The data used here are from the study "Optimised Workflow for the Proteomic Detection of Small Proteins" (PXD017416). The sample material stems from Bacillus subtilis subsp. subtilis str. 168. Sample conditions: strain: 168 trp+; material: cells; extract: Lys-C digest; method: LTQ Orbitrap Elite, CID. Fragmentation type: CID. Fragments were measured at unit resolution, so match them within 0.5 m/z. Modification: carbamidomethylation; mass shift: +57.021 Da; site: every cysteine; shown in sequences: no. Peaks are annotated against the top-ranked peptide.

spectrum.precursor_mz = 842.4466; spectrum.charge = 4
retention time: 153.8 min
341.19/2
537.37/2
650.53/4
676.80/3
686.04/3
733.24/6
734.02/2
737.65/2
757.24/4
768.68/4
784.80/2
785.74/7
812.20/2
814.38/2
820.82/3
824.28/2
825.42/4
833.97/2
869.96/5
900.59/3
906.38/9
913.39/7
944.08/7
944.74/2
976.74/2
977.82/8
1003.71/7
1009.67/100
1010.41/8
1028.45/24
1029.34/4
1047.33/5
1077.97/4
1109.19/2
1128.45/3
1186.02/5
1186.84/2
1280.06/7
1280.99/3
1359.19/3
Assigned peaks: 341.19 b3, 537.37 b5, 650.53 b6, 869.96 y17++, 906.38 y9-NH3 or y27+++, 913.39 y18++, 1009.67 y30+++, 1028.45 y20++, 1077.97 y21++, 1186.02 y23++, 1280.06 y25++, 1359.19 y27++
First choice: LNIPVISAGMDTVTESAMAIAMARQ(deam)GGLGIIHK (likely, 75%)
Observed mass: 3365.757 Da